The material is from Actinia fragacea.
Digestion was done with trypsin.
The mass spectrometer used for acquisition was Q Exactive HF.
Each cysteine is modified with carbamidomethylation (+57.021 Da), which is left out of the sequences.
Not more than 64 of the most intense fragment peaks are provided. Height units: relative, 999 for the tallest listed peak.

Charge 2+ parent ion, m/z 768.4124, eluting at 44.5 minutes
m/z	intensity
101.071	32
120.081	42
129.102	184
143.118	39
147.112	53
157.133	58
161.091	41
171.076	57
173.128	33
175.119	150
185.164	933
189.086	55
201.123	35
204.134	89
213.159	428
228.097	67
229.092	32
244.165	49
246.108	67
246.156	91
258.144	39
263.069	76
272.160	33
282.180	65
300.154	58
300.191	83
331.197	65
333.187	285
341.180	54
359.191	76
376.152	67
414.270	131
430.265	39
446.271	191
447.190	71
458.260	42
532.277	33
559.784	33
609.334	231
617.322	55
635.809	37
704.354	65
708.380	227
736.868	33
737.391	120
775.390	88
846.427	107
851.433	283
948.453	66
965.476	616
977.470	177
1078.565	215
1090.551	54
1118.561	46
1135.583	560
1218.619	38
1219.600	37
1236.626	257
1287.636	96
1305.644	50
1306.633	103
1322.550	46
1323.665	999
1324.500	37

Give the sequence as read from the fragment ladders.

Since the precursor at m/z 768.4124 has charge 2+, its neutral mass is 1534.810 Da.

y-ion series, C-terminus onward, starting at 19.018 (water plus a proton):
y1 175.119: +156.101 = R
y2 246.156: +71.037 = A
y3 333.187: +87.031 = S
y4 446.271: +113.084 = L/I
y5 609.334: +163.063 = Y
y6 737.391: +128.057 = Q
y7 851.433: +114.042 = N
y8 965.476: +114.043 = N
y9 1078.565: +113.089 = L/I
y10 1135.583: +57.018 = G
y11 1236.626: +101.043 = T
y12 1323.665: +87.039 = S
Spacing between the final y ion and MH+: 212.15 = a gap that fits L/I + V (order open)

b ions read from the N-terminal end; the starting point is a proton (1.007):
b2 213.159: +212.152 = a gap that fits L/I + V (order open)
b3 300.191: +87.032 = S
b5 458.260: +158.069 = a gap that fits A + S, or G + T (order open)
b? 1090.551: +632.291 = residues left unassigned

From these steps alone: [212.152]STGLNNQYLSAR. Mass does not tell L from I, so L stands for either.

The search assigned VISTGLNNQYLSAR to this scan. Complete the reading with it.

VI accounts for the 212.152 gap (calc. 212.152).
Whole peptide: calculated 1534.810 Da, measured 1534.810.

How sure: secure
Peaks accounted for: imm(Q) 101.07 | int. ST-CO 161.09 | int. ST-H2O 171.08 | int. IS-CO 173.13 | y1 175.12 | a2 185.16 | int. ST 189.09 | int. IS 201.12 | b2 213.16 | int. STG-H2O 228.10 | int. NN 229.09 | int. STG 246.11 | y2 246.16 | int. TGL 272.16 | b3-H2O 282.18 | b3 300.19 | y3 333.19 | int. ISTG 359.19 | a5 430.27 | y4 446.27 | b5 458.26 | y10-NH3++ 559.78 | y5 609.33 | y6 737.39 | y7 851.43 | y8-NH3 948.45 | y8 965.48 | y9 1078.57 | b10 1090.55 | y10-NH3 1118.56 | y10 1135.58 | y11-H2O 1218.62 | y11-NH3 1219.60 | y11 1236.63 | y12-H2O 1305.64 | y12-NH3 1306.63 | y12 1323.67
Likely interfering peptide: ALDM[Oxidation]IMAASGEQVGK/2 at m/z 768.87, with y1 147.11 | y2 204.13 | b3 300.15 | b4 447.19 | y6 617.32 | y7 704.35 | y8 775.39 | y9 846.43 | y10 977.47